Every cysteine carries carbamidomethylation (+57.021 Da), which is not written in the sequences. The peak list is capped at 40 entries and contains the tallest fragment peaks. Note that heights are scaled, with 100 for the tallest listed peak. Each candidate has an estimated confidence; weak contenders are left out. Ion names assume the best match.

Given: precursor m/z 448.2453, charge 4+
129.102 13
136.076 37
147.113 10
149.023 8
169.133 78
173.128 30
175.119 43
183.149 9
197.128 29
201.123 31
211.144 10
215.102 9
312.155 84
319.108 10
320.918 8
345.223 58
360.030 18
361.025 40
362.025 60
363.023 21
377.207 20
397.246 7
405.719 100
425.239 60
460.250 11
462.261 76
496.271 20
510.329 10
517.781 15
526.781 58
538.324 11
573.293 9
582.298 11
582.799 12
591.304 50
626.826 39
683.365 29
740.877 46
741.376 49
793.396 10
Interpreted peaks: {"y1": 175.119, "y3": 345.223, "y4": 460.250, "y6²⁺": 377.207, "y7²⁺": 405.719, "y8²⁺": 462.261, "y9²⁺": 526.781, "y10²⁺": 591.304, "y11²⁺": 626.826, "y12²⁺": 683.365, "y13²⁺": 740.877, "b2": 211.144, "b4": 425.239, "b5": 538.324, "y9-H2O²⁺": 517.781, "y10-H2O²⁺": 582.298, "a2": 183.149, "a4": 397.246, "a5": 510.329, "int. PV-CO": 169.133, "int. PV": 197.128, "int. VD": 215.102, "int. PVD": 312.155, "y10-H2O²⁺ isotope": 582.799, "y13²⁺ isotope": 741.376}
ID: LPVDLAEELGHRDVAR (prob. 99%)
Mods: none
Molecular formula: C77H128N24O25
Monoisotopic mass: 1788.9482 Da
Precursor mass error: +2.1 ppm
Matched intensity: 74%
Protein's organism: Homo sapiens
Measured neutral mass: 1788.952 Da
Stretches of unproven order: L1-P2, H11-R12, V14-A15

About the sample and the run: Source organism: Homo sapiens. The sample: material: cultured cells; fraction: HILIC fraction 10. The digestion used trypsin. Precursor fragmentation: HCD.